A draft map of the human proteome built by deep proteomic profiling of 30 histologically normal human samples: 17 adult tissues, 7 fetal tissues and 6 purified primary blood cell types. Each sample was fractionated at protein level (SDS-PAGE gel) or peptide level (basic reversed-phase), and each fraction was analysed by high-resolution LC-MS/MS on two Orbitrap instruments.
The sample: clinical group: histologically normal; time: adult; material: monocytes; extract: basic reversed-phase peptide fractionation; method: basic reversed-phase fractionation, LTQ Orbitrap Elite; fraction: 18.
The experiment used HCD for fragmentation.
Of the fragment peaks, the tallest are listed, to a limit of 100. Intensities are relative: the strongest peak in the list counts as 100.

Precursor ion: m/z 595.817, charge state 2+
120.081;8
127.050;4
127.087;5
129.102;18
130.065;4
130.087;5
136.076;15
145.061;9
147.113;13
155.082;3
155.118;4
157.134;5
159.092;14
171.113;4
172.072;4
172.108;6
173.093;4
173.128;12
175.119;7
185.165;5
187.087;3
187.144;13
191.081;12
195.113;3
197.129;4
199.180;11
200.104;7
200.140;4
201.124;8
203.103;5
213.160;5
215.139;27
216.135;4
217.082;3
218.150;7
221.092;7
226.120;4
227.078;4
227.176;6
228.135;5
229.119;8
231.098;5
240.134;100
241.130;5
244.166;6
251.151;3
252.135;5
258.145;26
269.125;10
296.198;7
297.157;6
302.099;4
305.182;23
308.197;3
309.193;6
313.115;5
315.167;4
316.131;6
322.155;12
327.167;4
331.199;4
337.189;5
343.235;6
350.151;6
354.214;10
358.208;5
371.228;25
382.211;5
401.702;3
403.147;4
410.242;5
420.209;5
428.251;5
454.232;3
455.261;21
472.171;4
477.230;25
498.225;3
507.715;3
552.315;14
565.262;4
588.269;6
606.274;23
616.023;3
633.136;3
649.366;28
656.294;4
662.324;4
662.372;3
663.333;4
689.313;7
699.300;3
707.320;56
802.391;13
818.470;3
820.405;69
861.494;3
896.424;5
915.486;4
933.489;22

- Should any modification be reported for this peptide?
  Yes, it is modified: carbamylation on the N-terminus.

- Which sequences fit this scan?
  (carb)-TLILTEGDSAK 0.99

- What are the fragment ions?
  {"147.113": "y1", "218.150": "y2", "305.182": "y3", "420.209": "y4", "477.230": "y5", "606.274": "y6", "707.320": "y7", "820.405": "y8", "933.489": "y9", "145.061": "b1", "258.145": "b2", "371.228": "b3", "129.102": "y1-H2O", "130.087": "y1-NH3", "200.140": "y2-H2O", "201.124": "y2-NH3", "689.313": "y7-H2O", "802.391": "y8-H2O", "401.702": "y8-H2O++", "915.486": "y9-H2O", "240.134": "b2-H2O", "343.235": "a3", "187.144": "LT-CO internal", "197.129": "LT-H2O internal", "199.180": "LI-CO internal", "203.103": "TE-CO internal", "215.139": "LT internal", "227.176": "LI internal", "231.098": "TE internal", "302.099": "EGD internal", "403.147": "TEGD internal"}

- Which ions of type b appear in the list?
  b1, b2 and b3.

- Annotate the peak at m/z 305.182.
  m/z 305.182 corresponds to y3, i.e. the last 3 residues (SAK), charge 1+.

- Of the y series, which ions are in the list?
  y1, y2, y3, y4, y5, y6, y7, y8 and y9.